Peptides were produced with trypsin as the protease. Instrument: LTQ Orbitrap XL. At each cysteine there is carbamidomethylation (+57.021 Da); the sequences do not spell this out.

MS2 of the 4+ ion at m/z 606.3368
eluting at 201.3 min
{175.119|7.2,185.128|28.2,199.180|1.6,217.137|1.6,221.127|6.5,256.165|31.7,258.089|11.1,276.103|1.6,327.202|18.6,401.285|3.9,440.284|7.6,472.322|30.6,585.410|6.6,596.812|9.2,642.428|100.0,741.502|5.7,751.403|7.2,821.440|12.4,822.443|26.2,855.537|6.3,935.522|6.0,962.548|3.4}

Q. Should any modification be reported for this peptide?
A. None.

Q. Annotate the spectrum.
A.
- y1, 175.119
- y3, 401.285
- y4, 472.322
- y5, 585.410
- y6, 642.428
- y7, 741.502
- y8, 855.537
- b2, 185.128
- b3, 256.165
- b4, 327.202
- b5, 440.284

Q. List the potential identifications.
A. ALAAIIDLKGDNEDQNVGIALLR [0.99]

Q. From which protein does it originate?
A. Chaperonin GroEL (groEL, Q88N55), residues 422 to 444.

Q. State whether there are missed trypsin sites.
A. Missed cleavages: 1; C-terminal to K9.